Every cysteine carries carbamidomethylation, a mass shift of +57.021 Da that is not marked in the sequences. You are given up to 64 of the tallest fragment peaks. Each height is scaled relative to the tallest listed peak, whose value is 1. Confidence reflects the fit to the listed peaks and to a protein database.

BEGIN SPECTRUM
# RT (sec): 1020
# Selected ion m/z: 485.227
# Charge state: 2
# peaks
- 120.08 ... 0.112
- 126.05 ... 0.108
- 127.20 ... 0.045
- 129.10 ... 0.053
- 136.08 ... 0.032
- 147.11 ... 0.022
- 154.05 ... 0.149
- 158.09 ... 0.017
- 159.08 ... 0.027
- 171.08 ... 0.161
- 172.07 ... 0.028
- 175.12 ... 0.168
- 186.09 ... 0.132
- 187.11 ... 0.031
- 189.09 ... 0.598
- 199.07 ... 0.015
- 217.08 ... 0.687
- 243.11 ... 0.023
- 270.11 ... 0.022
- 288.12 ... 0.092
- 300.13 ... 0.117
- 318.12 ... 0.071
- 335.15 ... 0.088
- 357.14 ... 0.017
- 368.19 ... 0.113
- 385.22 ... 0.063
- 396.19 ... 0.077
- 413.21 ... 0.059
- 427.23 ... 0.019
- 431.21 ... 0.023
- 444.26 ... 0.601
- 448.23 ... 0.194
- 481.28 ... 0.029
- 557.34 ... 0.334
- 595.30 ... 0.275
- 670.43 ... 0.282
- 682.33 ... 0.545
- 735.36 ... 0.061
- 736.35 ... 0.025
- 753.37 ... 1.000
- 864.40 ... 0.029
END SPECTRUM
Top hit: SEASFICR, probability 99%
Mods: only the fixed ones | Explained intensity: 62% | Cleavages seen: 6 of 7 | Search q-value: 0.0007 | Species: Stylophora pistillata | Measured neutral mass: 968.439 Da
What each peak is: imm F 120.08, y1-NH3 158.09, int. AS 159.08, y1 175.12, a2 189.09, b2-H2O 199.07, b2 217.08, b3-H2O 270.11, b3 288.12, y2-NH3 318.12, y2 335.15, b4-H2O 357.14, y3-NH3 431.21, y3 448.23, y4 595.30, y5 682.33, y6-H2O 735.36, y6-NH3 736.35, y6 753.37, y7-H2O 864.40
Further peaks fit a co-eluting peptide: GGGQIIPTAR/2 at m/z 485.28, with b3 172.07, b4 300.13, b5 413.21, y4 444.26, y5 557.34, y6 670.43

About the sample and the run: Cleavage enzyme: trypsin. The method of fragmentation was HCD.